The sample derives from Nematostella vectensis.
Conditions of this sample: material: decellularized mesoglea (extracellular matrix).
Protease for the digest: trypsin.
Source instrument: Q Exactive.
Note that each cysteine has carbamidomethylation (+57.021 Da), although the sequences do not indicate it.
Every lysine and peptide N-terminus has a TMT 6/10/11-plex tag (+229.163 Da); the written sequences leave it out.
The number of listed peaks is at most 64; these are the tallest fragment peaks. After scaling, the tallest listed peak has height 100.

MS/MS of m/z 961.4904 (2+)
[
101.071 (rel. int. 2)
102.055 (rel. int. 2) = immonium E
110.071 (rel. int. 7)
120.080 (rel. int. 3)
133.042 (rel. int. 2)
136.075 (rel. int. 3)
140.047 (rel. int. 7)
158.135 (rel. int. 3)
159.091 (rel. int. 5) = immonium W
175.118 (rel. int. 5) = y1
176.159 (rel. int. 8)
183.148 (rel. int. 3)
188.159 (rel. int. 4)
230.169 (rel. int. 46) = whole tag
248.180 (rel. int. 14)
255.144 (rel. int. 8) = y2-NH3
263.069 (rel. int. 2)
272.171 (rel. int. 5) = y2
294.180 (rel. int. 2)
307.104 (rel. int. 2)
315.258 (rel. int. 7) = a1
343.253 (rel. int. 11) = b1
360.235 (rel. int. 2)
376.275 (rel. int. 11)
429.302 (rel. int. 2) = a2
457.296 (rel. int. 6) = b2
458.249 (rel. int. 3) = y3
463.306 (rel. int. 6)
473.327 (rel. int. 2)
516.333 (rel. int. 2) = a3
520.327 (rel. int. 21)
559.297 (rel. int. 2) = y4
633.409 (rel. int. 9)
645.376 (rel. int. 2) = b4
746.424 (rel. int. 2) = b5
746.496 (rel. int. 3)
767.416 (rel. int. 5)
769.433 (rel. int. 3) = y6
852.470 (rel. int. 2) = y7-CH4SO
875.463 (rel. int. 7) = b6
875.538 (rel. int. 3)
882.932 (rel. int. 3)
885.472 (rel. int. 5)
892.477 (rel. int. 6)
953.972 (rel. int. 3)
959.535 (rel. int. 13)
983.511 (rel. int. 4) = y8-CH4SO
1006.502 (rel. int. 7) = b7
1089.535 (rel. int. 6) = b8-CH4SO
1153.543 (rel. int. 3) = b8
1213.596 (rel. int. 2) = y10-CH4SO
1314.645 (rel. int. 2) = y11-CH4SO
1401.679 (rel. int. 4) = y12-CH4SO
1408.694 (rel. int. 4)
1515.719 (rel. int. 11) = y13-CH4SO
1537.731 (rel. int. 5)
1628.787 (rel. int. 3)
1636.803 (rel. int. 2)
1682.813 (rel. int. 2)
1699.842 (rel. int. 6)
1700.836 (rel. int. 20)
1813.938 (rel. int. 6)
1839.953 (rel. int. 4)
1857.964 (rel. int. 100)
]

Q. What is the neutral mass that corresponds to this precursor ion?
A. The expression (m/z − 1.00728) × 2 evaluates to 1920.966 Da.

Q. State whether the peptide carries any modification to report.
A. Yes, modified as follows: oxidation on M8.

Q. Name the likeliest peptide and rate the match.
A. LNSTTEMM(+15.99)PITWPR
Probability correct: 95%
Other possibilities: none